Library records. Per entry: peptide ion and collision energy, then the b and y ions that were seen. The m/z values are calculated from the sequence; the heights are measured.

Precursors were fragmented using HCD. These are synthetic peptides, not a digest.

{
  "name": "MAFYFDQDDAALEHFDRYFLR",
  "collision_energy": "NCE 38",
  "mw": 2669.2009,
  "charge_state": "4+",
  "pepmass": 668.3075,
  "mz_array": [175.119, 203.085, 288.203, 350.153, 377.722, 385.202, 435.271, 489.589, 508.769, 513.217, 577.299, 598.335, 641.820, 698.362, 733.881, 754.436, 769.399, 826.913, 884.426, 948.455, 1005.969, 1079.503, 1161.035],
  "intensity_array": [56, 81, 6, 59, 11, 11, 5, 4, 11, 5, 65, 13, 38, 49, 61, 27, 100, 77, 69, 43, 54, 25, 6],
  "ann": ["y1+", "b2+", "y2+", "b3+", "y5++", "y8+++", "y3+", "y11+++", "y7++", "b4+", "y8++", "y4+", "y9++", "y10++", "y11++", "y5+", "y12++", "y13++", "y14++", "y15++", "y16++", "y17++", "y18++"]
}

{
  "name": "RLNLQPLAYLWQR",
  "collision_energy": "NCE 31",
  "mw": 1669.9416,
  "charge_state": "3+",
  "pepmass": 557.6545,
  "mz_array": [175.119, 245.132, 249.163, 270.192, 301.674, 303.178, 313.193, 361.719, 383.206, 384.235, 418.261, 453.780, 489.257, 497.319, 523.793, 535.311, 602.341, 625.378, 765.404, 835.515, 836.441, 906.552, 949.525, 1046.578, 1069.615, 1182.699],
  "intensity_array": [6, 1, 6, 1, 2, 5, 22, 14, 2, 25, 4, 5, 35, 25, 14, 1, 25, 100, 40, 7, 66, 16, 9, 32, 7, 1],
  "ann": ["y1+", "y3++", "b4++", "b2+", "y4++", "y2+", "b5++", "b6++", "y5++", "b3+", "b7++", "b8++", "y3+", "b4+", "y8++", "b9++", "y4+", "b5+", "y5+", "b7+", "y6+", "b8+", "y7+", "y8+", "b9+", "b10+"]
}

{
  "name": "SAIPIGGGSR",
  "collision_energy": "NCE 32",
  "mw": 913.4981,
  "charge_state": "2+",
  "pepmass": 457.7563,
  "mz_array": [159.076, 175.119, 262.151, 272.160, 273.653, 319.172, 322.180, 369.213, 376.194, 378.722, 433.215, 546.299, 643.352, 756.436],
  "intensity_array": [12, 5, 1, 6, 1, 1, 58, 2, 6, 4, 87, 27, 100, 2],
  "ann": ["b2+", "y1+", "y2+", "b3+", "y6++", "y3+", "y7++", "b4+", "y4+", "y8++", "y5+", "y6+", "y7+", "y8+"]
}

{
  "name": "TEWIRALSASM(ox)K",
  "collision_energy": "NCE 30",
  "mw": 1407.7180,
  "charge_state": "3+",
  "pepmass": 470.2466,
  "mz_array": [147.113, 231.098, 270.128, 294.148, 343.685, 379.203, 381.180, 417.177, 440.239, 452.217, 496.781, 539.249, 589.821, 652.333, 654.342, 686.362, 723.371, 757.399, 870.483, 1115.584],
  "intensity_array": [12, 29, 1, 5, 1, 1, 6, 2, 7, 4, 22, 13, 100, 1, 22, 2, 1, 4, 1, 1],
  "ann": ["y1+", "b2+", "y5++", "y2+", "b5++", "b6++", "y3+", "b3+", "y8++", "y4+", "y9++", "y5+", "y10++", "y6+", "y11++", "b5+", "y7+", "b6+", "b7+", "b10+"]
}

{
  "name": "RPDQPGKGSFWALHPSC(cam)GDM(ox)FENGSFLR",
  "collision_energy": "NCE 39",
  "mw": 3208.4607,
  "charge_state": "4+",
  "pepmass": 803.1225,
  "mz_array": [175.119, 249.127, 254.161, 288.203, 369.188, 418.722, 435.271, 462.238, 497.247, 579.325, 651.321, 664.331, 693.368, 698.659, 720.873, 779.416, 789.402, 822.410, 969.479, 1070.538, 1440.738],
  "intensity_array": [74, 6, 17, 16, 100, 5, 11, 7, 63, 39, 29, 14, 69, 7, 7, 14, 15, 38, 21, 6, 10],
  "ann": ["y1+", "b4++", "b2+", "y2+", "b3+", "b8++", "y3+", "b9++", "b4+", "y5+", "b6+", "b12++", "y6+", "b19+++", "b13++", "b7+", "b14++", "y7+", "y8+", "b10+", "b13+"]
}

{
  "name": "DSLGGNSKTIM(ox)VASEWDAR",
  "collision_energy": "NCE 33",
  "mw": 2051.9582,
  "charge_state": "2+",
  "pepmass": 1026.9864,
  "mz_array": [175.119, 246.156, 361.183, 373.172, 547.262, 631.268, 755.372, 763.337, 812.393, 834.374, 860.411, 933.442, 969.473, 973.495, 1080.478, 1294.610],
  "intensity_array": [24, 100, 8, 10, 25, 10, 15, 30, 11, 56, 16, 44, 14, 9, 29, 14],
  "ann": ["y1+", "y2+", "y3+", "b4+", "y4+", "b7+", "y13++", "y6+", "y14++", "y7+", "b9+", "y8+", "y18++", "b10+", "y9+", "y11+"]
}

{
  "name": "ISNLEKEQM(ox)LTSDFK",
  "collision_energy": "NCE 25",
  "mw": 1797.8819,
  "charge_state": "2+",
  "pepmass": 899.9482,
  "mz_array": [147.113, 294.181, 315.166, 496.240, 557.293, 597.288, 742.869, 753.361, 799.890, 814.430, 843.406, 857.407, 942.489, 985.466, 1089.525, 1114.509, 1202.609, 1242.604, 1303.656, 1371.646, 1505.715],
  "intensity_array": [12, 100, 11, 28, 12, 34, 8, 14, 54, 14, 34, 16, 9, 14, 10, 35, 10, 33, 9, 16, 45],
  "ann": ["y1+", "y2+", "b3+", "y4+", "b5+", "y5+", "y12++", "b13++", "y13++", "b7+", "y14++", "y7+", "b8+", "y8+", "b9+", "y9+", "b10+", "y10+", "b11+", "y11+", "b13+"]
}

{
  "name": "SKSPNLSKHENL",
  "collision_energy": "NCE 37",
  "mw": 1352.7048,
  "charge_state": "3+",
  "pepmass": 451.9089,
  "mz_array": [132.102, 216.134, 246.145, 257.635, 303.166, 364.190, 400.219, 477.754, 490.270, 512.246, 514.262, 526.280, 554.791, 569.796, 627.346, 640.341, 727.373, 840.457, 954.500, 1051.553],
  "intensity_array": [32, 100, 10, 6, 45, 6, 8, 5, 6, 46, 31, 14, 3, 10, 10, 15, 48, 19, 15, 4],
  "ann": ["y1+", "b2+", "y2+", "b5++", "b3+", "y6++", "b4+", "y8++", "b9++", "y4+", "b5+", "y9++", "b10++", "y10++", "b6+", "y5+", "y6+", "y7+", "y8+", "y9+"]
}

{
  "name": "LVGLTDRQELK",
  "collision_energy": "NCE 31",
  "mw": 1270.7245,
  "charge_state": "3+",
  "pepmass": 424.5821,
  "mz_array": [147.113, 213.160, 260.197, 270.181, 337.203, 389.239, 445.241, 501.783, 530.293, 579.828, 673.399, 788.426, 889.474, 1012.542],
  "intensity_array": [20, 9, 17, 2, 2, 1, 8, 5, 100, 36, 4, 2, 8, 3],
  "ann": ["y1+", "b2+", "y2+", "b3+", "y5++", "y3+", "y7++", "y8++", "y9++", "y10++", "y5+", "y6+", "y7+", "b9+"]
}

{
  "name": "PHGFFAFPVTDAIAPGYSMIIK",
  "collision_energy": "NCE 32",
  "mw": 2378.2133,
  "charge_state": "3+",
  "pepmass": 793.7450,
  "mz_array": [147.113, 235.119, 260.197, 292.140, 373.281, 402.695, 439.209, 451.221, 454.749, 490.268, 500.756, 504.321, 551.279, 586.277, 591.353, 608.793, 644.311, 657.314, 754.417, 804.383, 811.438, 908.491, 979.528, 1000.504, 1092.612, 1101.552, 1163.649, 1216.579, 1278.676, 1287.616, 1379.724, 1471.737],
  "intensity_array": [6, 12, 6, 4, 4, 8, 7, 22, 33, 4, 9, 2, 6, 13, 5, 41, 13, 41, 5, 100, 15, 92, 37, 18, 10, 3, 3, 7, 3, 27, 4, 5],
  "ann": ["y1+", "b2+", "y2+", "b3+", "y3+", "b7++", "b4+", "b8++", "y8++", "y9++", "b9++", "y4+", "b10++", "b5+", "y5+", "b11++", "b12++", "b6+", "y6+", "b7+", "y7+", "y8+", "y9+", "b9+", "y10+", "b10+", "y11+", "b11+", "y12+", "b12+", "y13+", "b14+"]
}

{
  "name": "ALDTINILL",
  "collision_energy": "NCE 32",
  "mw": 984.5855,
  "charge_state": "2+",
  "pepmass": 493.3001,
  "mz_array": [132.102, 185.128, 245.186, 300.155, 401.203, 514.287, 628.330, 741.414],
  "intensity_array": [100, 18, 44, 19, 37, 32, 64, 51],
  "ann": ["y1+", "b2+", "y2+", "b3+", "b4+", "b5+", "b6+", "b7+"]
}

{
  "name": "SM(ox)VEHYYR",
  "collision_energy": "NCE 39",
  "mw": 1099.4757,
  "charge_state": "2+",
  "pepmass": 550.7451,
  "mz_array": [175.119, 235.075, 319.656, 334.143, 338.182, 384.177, 433.711, 463.186, 501.246, 507.229, 600.245, 638.305, 763.308, 767.347, 866.416],
  "intensity_array": [37, 63, 32, 11, 30, 9, 15, 1, 59, 2, 3, 100, 1, 83, 72],
  "ann": ["y1+", "b2+", "y4++", "b3+", "y2+", "y5++", "y6++", "b4+", "y3+", "y7++", "b5+", "y4+", "b6+", "y5+", "y6+"]
}